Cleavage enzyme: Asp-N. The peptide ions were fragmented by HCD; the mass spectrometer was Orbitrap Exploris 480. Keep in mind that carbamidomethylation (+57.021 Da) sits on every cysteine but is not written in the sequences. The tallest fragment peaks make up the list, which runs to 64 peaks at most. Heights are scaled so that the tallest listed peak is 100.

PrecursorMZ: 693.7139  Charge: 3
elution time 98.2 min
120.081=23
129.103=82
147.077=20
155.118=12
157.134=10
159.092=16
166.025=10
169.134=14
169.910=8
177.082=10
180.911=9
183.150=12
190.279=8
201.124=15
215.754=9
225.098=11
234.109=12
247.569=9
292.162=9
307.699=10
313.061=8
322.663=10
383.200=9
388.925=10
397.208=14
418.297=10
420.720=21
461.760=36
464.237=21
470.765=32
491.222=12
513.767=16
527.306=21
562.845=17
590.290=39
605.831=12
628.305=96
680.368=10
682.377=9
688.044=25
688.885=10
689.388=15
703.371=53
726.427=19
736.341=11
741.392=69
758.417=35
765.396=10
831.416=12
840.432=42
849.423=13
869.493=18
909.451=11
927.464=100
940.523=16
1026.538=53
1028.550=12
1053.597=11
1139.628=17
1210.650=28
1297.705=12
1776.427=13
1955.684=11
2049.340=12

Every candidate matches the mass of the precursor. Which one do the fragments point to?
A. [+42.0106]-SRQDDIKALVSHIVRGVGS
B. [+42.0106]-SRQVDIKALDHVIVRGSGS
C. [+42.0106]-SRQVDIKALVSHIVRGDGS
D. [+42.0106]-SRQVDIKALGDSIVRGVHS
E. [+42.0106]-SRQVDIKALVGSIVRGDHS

(C)

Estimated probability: 99%
Peak labels: 225.098 internal-SH; 420.720 y8 2+; 461.760 b8-H2O 2+; 464.237 y9 2+; 470.765 b8 2+; 491.222 y5; 513.767 y10 2+; 527.306 b9 2+; 590.290 y6; 605.831 y12 2+; 628.305 b5; 680.368 b12-NH3 2+; 688.044 p-NH3 3+; 688.885 b12 2+; 689.388 b12 2+ isotope; 703.371 y7; 726.427 y14 2+; 741.392 b6; 840.432 y8; 869.493 b7; 909.451 y9-H2O; 927.464 y9; 940.523 b8; 1026.538 y10; 1053.597 b9; 1139.628 y11; 1210.650 y12